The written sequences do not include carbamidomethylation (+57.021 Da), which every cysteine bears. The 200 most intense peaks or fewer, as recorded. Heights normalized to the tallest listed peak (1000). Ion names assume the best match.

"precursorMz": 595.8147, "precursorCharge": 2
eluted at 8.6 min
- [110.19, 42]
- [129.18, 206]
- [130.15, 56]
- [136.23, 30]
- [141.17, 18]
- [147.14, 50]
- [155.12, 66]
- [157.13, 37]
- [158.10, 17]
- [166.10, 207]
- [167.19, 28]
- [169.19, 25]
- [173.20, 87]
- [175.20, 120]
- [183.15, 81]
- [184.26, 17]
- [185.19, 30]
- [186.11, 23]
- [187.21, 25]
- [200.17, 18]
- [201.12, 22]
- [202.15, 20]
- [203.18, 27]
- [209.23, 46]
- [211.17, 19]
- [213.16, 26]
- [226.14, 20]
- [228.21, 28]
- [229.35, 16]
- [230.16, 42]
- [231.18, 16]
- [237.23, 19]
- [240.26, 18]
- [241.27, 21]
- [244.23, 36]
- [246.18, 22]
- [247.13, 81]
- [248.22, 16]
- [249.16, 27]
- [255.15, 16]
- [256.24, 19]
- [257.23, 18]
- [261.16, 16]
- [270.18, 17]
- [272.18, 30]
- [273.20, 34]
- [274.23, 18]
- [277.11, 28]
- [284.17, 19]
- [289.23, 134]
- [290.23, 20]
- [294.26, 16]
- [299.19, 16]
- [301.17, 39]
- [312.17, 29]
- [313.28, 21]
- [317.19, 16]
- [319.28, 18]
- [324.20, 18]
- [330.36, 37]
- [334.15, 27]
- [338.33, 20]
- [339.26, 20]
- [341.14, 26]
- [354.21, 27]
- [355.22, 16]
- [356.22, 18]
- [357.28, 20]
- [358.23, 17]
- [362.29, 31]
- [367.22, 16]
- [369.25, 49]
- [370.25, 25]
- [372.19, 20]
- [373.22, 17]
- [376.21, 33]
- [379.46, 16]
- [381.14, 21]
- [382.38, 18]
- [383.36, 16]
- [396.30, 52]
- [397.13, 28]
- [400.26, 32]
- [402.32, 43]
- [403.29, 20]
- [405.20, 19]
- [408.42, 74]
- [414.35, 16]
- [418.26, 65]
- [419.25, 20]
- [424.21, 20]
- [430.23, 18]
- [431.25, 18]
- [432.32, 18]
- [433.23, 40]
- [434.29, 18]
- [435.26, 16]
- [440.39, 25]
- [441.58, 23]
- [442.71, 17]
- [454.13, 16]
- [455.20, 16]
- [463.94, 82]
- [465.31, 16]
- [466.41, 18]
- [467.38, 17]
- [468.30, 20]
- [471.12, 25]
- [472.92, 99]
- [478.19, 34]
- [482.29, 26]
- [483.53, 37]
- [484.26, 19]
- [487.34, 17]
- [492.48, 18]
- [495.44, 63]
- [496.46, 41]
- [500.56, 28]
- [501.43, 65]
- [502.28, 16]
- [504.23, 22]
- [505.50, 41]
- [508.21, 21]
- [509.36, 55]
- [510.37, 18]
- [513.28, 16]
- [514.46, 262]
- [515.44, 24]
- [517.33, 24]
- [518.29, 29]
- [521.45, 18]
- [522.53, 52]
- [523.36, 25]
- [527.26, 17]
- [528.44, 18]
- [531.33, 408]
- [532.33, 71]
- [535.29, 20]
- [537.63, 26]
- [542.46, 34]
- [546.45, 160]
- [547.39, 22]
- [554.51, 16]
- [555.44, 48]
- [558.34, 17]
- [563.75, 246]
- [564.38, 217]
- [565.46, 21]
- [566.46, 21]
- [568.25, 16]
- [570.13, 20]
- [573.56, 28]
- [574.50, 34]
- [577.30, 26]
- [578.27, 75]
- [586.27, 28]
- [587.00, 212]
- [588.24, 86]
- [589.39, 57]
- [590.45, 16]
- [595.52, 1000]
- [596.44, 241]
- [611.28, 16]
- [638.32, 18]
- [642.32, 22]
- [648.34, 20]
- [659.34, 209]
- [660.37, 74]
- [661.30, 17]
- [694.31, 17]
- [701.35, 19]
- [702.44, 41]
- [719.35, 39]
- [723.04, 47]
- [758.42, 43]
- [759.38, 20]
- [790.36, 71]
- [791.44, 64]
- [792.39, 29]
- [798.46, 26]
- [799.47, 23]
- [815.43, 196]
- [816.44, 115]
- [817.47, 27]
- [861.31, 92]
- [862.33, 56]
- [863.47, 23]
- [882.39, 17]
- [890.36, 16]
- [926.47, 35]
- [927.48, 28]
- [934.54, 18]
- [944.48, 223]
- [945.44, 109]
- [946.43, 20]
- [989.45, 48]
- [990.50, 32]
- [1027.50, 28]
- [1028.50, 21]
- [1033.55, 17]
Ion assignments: y1 +R at 175.20, y2 +N at 289.23, y3 +E at 418.26, y4 +L at 531.33, y5 +K at 659.34, y5^2 at 330.36, y6 +V at 758.42, y7 +G at 815.43, y7^2 at 408.42, y8 +E at 944.48, y8^2 at 472.92, y9^2 +M[Oxidation] at 546.45, b2 +VM[Oxidation] at 247.13, b3 +E at 376.21, b4 +G at 433.23, y1-H2O at 157.13, p-H2O^2 at 587.00, y3 M+1 at 419.25, y6 M+1 at 759.38, y7 M+1 at 816.44, y8 M+1 at 945.44
First choice: VM[Oxidation]EGVKLENR
Chance of being right: 99%
Alternatives: none
Formula: C49H87N15O17S
Error: +2.0 ppm
Matched intensity: 25%
Protein's organism: Escherichia coli
Observed mass: 1189.615 Da
Residues the ladder does not order: none

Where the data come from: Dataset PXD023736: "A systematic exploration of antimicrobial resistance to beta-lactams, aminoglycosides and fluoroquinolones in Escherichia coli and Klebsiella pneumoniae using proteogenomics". Sample species: Escherichia coli. Recorded for this sample: material: cell pellet; medium: Mueller-Hinton II broth; time: overnight culture. Protease for the digest: trypsin. The instrument in this experiment was Orbitrap Fusion Lumos; ions were fragmented by HCD. The fragment scans are low resolution (about ±0.5 m/z).